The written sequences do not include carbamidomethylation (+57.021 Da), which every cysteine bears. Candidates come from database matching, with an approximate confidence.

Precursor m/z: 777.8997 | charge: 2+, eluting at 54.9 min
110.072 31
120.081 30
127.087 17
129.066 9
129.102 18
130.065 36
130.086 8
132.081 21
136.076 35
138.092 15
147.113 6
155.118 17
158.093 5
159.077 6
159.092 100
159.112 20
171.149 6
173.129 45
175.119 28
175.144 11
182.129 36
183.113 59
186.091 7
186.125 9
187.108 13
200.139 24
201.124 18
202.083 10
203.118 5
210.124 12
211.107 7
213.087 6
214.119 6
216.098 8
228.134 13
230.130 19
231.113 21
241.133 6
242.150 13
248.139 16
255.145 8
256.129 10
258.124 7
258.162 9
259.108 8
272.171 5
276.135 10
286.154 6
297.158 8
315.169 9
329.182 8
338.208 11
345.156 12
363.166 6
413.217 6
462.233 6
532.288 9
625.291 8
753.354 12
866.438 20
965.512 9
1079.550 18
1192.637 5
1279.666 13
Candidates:
- QFSINVLQYSAER, 99%
Mods: none; Elemental formula: C69H107N19O22; Error: +0.7 ppm; Backbone bonds with an ion: 9 of 12; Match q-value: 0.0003; Neutral mass: 1553.785 Da; Residues the ladder does not order: Q1-F2, S10-E12
Fragment assignments:
120.081 → immonium F
136.076 → immonium Y
158.093 → y1-NH3
175.119 → y1
248.139 → a2
258.124 → b2-H2O
259.108 → b2-NH3
276.135 → b2
286.154 → y2-H2O
297.158 → int. SIN-H2O
315.169 → int. SIN
345.156 → b3-H2O
363.166 → b3
462.233 → y4
625.291 → y5
753.354 → y6
866.438 → y7
965.512 → y8
1079.550 → y9
1192.637 → y10
1279.666 → y11

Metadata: The peptides result from digestion with trypsin. Fragmentation type: HCD.